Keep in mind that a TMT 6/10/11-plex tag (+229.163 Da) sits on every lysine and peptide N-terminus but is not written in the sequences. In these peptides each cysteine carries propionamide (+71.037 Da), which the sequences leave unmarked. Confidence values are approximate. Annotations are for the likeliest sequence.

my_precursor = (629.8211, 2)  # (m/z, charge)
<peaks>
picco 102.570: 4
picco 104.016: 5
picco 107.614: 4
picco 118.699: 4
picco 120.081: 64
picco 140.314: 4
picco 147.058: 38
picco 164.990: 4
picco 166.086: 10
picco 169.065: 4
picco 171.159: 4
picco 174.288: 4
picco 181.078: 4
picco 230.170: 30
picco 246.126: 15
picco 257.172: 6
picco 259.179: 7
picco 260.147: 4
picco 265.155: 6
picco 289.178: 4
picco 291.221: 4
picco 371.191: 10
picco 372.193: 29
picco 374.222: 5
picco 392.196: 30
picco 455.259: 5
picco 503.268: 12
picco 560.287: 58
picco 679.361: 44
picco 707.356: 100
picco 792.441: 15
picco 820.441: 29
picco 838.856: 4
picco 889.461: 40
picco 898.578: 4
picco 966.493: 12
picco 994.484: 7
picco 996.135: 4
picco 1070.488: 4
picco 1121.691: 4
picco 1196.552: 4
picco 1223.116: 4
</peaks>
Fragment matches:
- 120.081: imm F
- 166.086: y1
- 230.170: intact tag
- 265.155: y2
- 374.222: b2
- 503.268: b3
- 560.287: b4
- 679.361: a5
- 707.356: b5
- 792.441: a6
- 820.441: b6
- 966.493: a7
- 994.484: b7
Ranking:
* SGEGFLCVF | very high, 99%
Modified residues: only the fixed ones; Bond coverage: 7 of 8; Species: Mus musculus; Specificity: one end was not made by the enzyme; Stretches of unproven order: S1-G2

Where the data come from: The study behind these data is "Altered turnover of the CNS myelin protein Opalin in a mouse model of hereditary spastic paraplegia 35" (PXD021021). Organism: Mus musculus. Sample conditions: material: brain myelin; mixed conditions: wild type and FA2H knockout at 6, 13 and 17 months. The digestion used trypsin. Note that the instrument was LTQ Orbitrap Velos. These are deconvoluted peaks, so an ion of higher charge, the precursor included, can appear at its 1+ m/z.